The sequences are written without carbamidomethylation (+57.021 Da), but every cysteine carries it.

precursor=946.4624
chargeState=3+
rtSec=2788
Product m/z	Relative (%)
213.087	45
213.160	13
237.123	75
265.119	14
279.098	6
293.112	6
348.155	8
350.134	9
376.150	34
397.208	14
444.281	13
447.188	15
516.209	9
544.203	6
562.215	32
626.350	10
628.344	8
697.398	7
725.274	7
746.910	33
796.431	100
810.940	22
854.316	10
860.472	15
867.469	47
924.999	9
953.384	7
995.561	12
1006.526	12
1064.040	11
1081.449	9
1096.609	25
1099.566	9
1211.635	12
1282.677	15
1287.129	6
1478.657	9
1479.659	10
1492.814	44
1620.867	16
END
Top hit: TYPDYADYEVGAPIADTKAPAGPVAER
P(correct): 99%
Modifications: none | Monoisotopic mass: 2836.3556 Da | Precursor error: +3.5 ppm | Explained intensity: 87% | Backbone bonds with an ion: 15 of 26 | Measured neutral mass: 2836.365 Da | Order taken from the database: T1-Y2, P3-Y5, G11-A12, P13-I14, P20-A21, G22-R27
Explained peaks:
628.344,y6
796.431,y8
867.469,y9
995.561,y10
1096.609,y11
1211.635,y12
1282.677,y13
1492.814,y15
746.910,y15²⁺
1620.867,y17
810.940,y17²⁺
860.472,y18²⁺
924.999,y19²⁺
1006.526,y20²⁺
1064.040,y21²⁺
1099.566,y22²⁺
1287.129,y25²⁺
265.119,b2
237.123,a2
213.087,int. PD
279.098,int. DY
293.112,int. YE
350.134,int. DYA
376.150,int. YPD
397.208,int. PIAD
447.188,int. PDYA
562.215,int. PDYAD
626.350,int. PIADTK
725.274,int. PDYADY

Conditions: Organism: Streptomyces peucetius subsp. caesius. The proteins underwent trypsin digestion. Instrument: Q Exactive HF, HCD.